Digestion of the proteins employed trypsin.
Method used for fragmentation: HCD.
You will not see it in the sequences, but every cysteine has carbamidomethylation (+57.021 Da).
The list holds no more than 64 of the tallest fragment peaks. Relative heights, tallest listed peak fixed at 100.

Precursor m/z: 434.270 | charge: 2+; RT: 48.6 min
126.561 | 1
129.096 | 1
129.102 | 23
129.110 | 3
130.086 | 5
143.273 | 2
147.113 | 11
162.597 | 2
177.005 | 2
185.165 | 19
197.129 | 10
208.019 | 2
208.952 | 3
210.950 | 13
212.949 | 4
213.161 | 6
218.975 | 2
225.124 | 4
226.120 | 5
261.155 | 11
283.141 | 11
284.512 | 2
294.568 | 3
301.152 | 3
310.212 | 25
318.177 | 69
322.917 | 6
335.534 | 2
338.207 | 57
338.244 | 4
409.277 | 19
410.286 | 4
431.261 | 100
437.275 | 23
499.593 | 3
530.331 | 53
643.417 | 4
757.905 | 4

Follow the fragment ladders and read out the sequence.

The precursor has m/z 434.270 and charge 2+, which gives a neutral mass of 866.525 Da.

y ions read from the C-terminal end; the starting point is water plus a proton (19.018):
y1 147.113: +128.095 = K
y2 261.155: +114.042 = N
y3 318.177: +57.022 = G
y4 431.261: +113.084 = L/I
y5 530.331: +99.070 = V
y6 643.417: +113.086 = L/I
Taking the last y ion from MH+ leaves 224.12 = unidentified residues

In the b series, reading runs from the N-terminus and begins at a proton (1.007):
b? 225.124: +224.117 = unidentified residues
b? 338.207: +113.083 = L/I
b? 437.275: +99.068 = V

Putting the steps together: [224.117 Da]LVLGNK. This is not a full sequence. Leu and Ile weigh the same, so both are written L.

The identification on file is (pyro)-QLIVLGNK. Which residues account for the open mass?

224.117: (pyro)-QL, 224.116 by calculation
Calculated mass 866.523 Da; observed 866.525 Da.

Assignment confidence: 0.99
Labelled peaks: 431.261 y(4)+, 318.177 y(3)+, 338.207 b(3)+, 530.331 y(5)+, 310.212 a(3)+, 437.275 b(4)+, 129.102 y(1)-H2O+, 185.165 internal IV-CO, 147.113 y(1)+, 261.155 y(2)+, 197.129 a(2)+, 213.161 internal IV, 130.086 y(1)-NH3+, 225.124 b(2)+, 643.417 y(6)+, 301.152 y(3)-NH3+